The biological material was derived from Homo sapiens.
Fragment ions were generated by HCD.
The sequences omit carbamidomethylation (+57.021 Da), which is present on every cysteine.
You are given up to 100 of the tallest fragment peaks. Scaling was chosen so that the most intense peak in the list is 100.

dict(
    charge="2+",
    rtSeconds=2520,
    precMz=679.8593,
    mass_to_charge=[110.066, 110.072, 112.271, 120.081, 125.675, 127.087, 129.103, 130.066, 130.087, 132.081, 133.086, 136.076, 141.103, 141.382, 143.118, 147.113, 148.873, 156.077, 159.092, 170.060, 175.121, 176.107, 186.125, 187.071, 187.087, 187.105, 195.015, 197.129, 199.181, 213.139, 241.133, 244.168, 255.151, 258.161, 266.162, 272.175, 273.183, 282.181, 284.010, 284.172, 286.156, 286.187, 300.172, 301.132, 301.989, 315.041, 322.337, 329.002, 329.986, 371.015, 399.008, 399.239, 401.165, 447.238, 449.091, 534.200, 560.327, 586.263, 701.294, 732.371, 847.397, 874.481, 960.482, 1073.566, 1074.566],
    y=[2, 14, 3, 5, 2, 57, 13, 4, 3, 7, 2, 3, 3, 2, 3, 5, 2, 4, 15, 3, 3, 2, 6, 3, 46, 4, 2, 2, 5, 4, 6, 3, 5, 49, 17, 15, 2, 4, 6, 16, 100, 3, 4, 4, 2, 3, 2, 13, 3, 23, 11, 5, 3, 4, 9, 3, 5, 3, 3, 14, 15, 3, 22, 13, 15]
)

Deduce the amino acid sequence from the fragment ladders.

The neutral mass calculated from the precursor m/z 679.8593 and charge 2+ is 1357.704 Da.

y ions, from the C-terminus, starting at water plus a proton (19.018):
y1 147.113: +128.095 = K
y2 284.172: +137.059 = H
y3 447.238: +163.066 = Y
y4 560.327: +113.089 = L/I
y6 732.371: +172.044 = a gap consistent with D + G
y7 847.397: +115.026 = D
y8 960.482: +113.085 = L/I
y9 1073.566: +113.084 = L/I
Difference between MH+ and the last y ion: 285.15 = a gap consistent with E + R, or V + W

From the N-terminus, the b series, with one proton (1.007) as its origin:
b2 286.156: +285.149 = a gap consistent with E + R, or V + W
b3 399.239: +113.083 = L/I

These steps get as far as (285.149 Da)LLD(172.044 Da)LYHK, leaving the gaps open. Leu and Ile weigh the same, so both are written L.

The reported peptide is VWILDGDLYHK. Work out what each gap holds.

Gap 285.149 -> VW (285.148)
Gap 172.044 -> GD (172.048)
The peptide's calculated mass is 1357.703 Da.

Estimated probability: 99%
Identified fragments:
b2: 286.156
a2: 258.161
y8: 960.482
y2-18: 266.162
y2: 284.172
y7: 847.397
y9 iso1: 1074.566
internal-WI-28: 272.175
immonium W: 159.092
y6: 732.371
immonium H: 110.072
y1-18: 129.103
y9: 1073.566
b3: 399.239
y4: 560.327
y1: 147.113
internal-YH: 301.132
internal-WI: 300.172
y3: 447.238
y1-17: 130.087
immonium Y: 136.076
internal-LDGD: 401.165